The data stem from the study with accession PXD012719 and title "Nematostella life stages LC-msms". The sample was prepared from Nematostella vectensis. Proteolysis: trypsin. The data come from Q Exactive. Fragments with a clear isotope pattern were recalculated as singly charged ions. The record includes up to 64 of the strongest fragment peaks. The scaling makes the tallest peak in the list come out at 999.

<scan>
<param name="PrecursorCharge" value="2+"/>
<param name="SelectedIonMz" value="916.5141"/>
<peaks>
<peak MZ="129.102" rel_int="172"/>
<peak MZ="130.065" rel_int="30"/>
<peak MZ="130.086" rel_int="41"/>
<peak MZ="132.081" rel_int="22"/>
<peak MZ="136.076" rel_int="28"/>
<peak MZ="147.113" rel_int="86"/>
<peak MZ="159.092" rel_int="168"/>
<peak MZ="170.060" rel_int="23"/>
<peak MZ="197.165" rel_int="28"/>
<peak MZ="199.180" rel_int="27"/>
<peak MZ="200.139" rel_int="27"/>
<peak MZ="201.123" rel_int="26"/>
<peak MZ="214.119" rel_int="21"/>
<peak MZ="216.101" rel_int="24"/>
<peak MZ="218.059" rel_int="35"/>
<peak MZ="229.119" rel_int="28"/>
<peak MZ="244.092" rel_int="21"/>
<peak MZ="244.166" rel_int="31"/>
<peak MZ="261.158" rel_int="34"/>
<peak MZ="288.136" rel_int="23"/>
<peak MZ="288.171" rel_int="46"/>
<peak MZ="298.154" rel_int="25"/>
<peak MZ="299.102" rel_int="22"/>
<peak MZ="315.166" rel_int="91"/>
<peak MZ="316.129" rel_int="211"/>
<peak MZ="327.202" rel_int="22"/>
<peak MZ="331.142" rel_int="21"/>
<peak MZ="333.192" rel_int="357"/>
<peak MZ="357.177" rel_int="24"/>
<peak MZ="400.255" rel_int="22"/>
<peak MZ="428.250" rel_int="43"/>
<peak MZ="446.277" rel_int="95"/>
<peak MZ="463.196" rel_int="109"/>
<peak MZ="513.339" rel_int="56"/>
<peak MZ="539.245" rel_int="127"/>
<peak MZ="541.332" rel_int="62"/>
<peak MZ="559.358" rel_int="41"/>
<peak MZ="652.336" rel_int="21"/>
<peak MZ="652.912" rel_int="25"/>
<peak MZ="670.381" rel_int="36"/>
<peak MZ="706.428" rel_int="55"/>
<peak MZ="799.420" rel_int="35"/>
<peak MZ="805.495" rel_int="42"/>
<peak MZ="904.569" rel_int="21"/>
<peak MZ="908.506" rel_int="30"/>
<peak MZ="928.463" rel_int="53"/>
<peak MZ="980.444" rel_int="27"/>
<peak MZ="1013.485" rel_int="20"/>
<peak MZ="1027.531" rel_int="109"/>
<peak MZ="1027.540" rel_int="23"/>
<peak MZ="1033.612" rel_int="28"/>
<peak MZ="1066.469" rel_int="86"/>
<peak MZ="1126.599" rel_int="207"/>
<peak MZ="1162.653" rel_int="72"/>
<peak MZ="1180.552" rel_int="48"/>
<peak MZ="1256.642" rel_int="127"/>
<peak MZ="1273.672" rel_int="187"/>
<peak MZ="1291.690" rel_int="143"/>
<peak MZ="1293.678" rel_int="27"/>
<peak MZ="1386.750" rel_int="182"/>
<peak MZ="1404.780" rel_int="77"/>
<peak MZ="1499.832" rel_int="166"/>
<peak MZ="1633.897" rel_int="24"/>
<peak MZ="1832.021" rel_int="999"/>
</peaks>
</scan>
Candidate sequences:
#1 KADLLEEEVVFLIWK - 0.99
Modified residues: none
Molecular formula: C88H138N18O24
Calculated monoisotopic mass: 1831.0131 Da
Mass error: +0.3 ppm
Explained intensity: 76%
Backbone bonds with an ion: 13 of 14
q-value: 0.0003
Organism: Nematostella vectensis
Ions assigned: 129.102 is y1-H2O, 130.086 is y1-NH3, 147.113 is y1, 159.092 is immonium W, 200.139 is b2, 201.123 is internal-DL-CO, 229.119 is internal-DL, 261.158 is internal-FL, 315.166 is b3, 333.192 is y2, 400.255 is a4, 428.250 is b4, 446.277 is y3, 513.339 is a5, 541.332 is b5, 559.358 is y4, 670.381 is b6, 706.428 is y5, 799.420 is b7, 805.495 is y6, 904.569 is y7, 928.463 is b8, 1027.531 is b9, 1033.612 is y8, 1126.599 is b10, 1162.653 is y9, 1256.642 is b11-NH3, 1273.672 is b11, 1291.690 is y10, 1386.750 is b12, 1404.780 is y11, 1499.832 is b13, 1832.021 is precursor